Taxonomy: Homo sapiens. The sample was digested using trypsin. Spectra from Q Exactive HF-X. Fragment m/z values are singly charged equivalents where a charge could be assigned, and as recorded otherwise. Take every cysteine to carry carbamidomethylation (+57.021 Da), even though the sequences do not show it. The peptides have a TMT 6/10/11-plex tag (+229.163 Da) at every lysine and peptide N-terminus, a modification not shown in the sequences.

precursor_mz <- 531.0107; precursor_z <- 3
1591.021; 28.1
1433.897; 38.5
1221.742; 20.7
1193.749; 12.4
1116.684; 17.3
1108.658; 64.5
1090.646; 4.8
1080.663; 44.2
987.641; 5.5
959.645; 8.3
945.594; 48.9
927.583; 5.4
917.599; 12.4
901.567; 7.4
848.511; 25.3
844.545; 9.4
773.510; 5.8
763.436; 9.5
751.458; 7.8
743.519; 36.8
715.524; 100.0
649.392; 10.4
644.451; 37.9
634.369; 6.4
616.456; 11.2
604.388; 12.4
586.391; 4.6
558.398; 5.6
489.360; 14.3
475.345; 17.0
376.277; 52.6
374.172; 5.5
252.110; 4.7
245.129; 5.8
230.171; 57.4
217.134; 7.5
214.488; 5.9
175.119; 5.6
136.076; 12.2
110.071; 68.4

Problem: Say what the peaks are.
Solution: 376.277 (y1 +K), 475.345 (y2 +V), 604.388 (y3 +E), 751.458 (y4 +F), 848.511 (y5 +P), 644.451 (b2 +KG), 743.519 (b3 +V), 987.641 (b5 +PF), 1116.684 (b6 +E), 616.456 (a2), 715.524 (a3), 959.645 (a5), 1591.021 (precursor), 374.172 (internal-PFE), 230.171 (whole tag)

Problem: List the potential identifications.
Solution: KGVPFEVK
Assignment confidence: very high
Also possible: none found

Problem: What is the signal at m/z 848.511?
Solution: The identity of the m/z 848.511 peak is y5: the last 5 residues (PFEVK), charge 1+.